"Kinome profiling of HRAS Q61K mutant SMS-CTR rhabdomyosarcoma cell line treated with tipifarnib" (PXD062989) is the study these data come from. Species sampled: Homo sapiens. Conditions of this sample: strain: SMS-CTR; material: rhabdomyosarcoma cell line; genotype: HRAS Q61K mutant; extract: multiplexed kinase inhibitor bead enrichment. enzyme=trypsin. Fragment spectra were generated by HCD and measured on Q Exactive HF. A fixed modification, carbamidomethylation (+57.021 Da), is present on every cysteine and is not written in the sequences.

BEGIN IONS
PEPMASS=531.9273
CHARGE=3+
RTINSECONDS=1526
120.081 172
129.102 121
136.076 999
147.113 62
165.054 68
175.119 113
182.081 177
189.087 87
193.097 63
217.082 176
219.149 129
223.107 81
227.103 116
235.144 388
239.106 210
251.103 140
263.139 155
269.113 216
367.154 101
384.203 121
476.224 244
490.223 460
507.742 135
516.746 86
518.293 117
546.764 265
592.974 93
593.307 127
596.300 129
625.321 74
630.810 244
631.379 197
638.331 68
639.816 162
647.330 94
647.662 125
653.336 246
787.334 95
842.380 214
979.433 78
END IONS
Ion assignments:
b3 +FVH: 384.203
b7: 842.380
b8 +H: 979.433
b8++: 490.223
b9++ +L: 546.764
b10++ +V: 596.300
b11++ +S: 639.816
b11-H2O++: 630.810
a2: 219.149
imm(F): 120.081
What it could be:
  FVHSENQHLVSPEA: probable, 85%
Mods: none | Formula: C70H104N20O23 | Monoisotopic mass: 1592.7583 Da | Precursor mass error: +1.1 ppm | Bonds covered: 6 of 13 | Precursor neutral mass: 1592.760 Da | Cleavage: one end was not made by the enzyme